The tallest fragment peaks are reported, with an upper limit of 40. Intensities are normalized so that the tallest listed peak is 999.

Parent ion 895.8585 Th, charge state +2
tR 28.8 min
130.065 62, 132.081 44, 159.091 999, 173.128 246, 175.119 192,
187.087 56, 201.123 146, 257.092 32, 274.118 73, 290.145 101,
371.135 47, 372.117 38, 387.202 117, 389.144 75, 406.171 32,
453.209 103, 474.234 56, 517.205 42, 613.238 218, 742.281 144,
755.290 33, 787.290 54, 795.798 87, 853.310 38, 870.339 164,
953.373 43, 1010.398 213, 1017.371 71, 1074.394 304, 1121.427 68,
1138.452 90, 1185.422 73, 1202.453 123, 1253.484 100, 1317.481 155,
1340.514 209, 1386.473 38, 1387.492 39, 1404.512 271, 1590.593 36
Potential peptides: {"SLWSDQGM(+15.99)QEC(+57.02)YDR": "high"}
Mods: oxidation on M8 and carbamidomethylation on C11; Chemical formula: C73H107N21O28S2; Theoretical neutral mass: 1789.7036 Da; Error: -0.6 ppm; Matched intensity: 92%; Precursor neutral mass: 1789.702 Da; Order taken from the database: S1-L2
Annotation:
130.065 62 (n/a), 132.081 44 (n/a), 159.091 999 (imm W), 173.128 246 (a_2), 175.119 192 (y_1),
187.087 56 (n/a), 201.123 146 (b_2), 257.092 32 (n/a), 274.118 73 (WS internal), 290.145 101 (y_2),
371.135 47 (WSD-H2O internal), 372.117 38 (n/a), 387.202 117 (b_3), 389.144 75 (WSD internal), 406.171 32 (n/a),
453.209 103 (y_3), 474.234 56 (b_4), 517.205 42 (WSDQ internal), 613.238 218 (y_4), 742.281 144 (y_5),
755.290 33 (n/a), 787.290 54 (y_12-NH3^2), 795.798 87 (y_12^2), 853.310 38 (y_6-NH3), 870.339 164 (y_6),
953.373 43 (y_7-CH4SO), 1010.398 213 (y_8-CH4SO), 1017.371 71 (y_7), 1074.394 304 (y_8), 1121.427 68 (n/a),
1138.452 90 (y_9-CH4SO), 1185.422 73 (y_9-NH3), 1202.453 123 (y_9), 1253.484 100 (y_10-CH4SO), 1317.481 155 (y_10),
1340.514 209 (y_11-CH4SO), 1386.473 38 (n/a), 1387.492 39 (y_11-NH3), 1404.512 271 (y_11), 1590.593 36 (y_12)

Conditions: Protease: trypsin. Fragmentation: HCD.